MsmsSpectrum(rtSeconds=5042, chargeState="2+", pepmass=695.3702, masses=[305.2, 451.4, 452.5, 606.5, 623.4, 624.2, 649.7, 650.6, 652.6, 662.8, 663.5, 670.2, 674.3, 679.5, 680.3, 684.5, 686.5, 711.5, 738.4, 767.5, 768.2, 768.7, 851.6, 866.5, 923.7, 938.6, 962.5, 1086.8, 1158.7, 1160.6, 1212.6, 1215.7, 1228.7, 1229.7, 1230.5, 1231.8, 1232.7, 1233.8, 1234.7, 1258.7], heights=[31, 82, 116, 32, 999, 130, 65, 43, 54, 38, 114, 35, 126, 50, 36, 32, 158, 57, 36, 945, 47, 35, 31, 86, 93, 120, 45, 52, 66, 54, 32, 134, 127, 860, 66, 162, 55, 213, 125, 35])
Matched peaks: 623.4 y5 | 738.4 y6 +D | 851.6 y7 +I | 938.6 y8 +S | 452.5 b1 +[+304.2071]-F | 652.6 b3 +SI | 767.5 b4 +D | 866.5 b5 +V | 923.7 b6 +G | 1086.8 b7 +Y | 1215.7 b8 +E | 606.5 y5-NH3 | 686.5 prec-H2O^2
Suggested sequence: [+304.2071]-FSIDVGYER - 0.99
PTMs: a TMTpro tag on the N-terminus
Explained intensity: 51%
Precursor neutral mass: 1388.726 Da
Termini: one end was not made by the enzyme

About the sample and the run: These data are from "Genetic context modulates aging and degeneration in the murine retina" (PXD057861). The origin of the sample is Mus musculus. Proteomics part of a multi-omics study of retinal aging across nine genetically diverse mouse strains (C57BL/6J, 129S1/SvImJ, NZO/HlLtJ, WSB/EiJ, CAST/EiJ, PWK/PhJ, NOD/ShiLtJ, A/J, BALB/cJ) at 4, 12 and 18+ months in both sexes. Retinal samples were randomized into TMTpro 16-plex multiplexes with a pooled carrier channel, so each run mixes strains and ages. The proteins underwent trypsin digestion. MS instrument: Orbitrap Eclipse | fragmentation: CID. Fragments were measured at unit resolution, so match them within 0.5 m/z.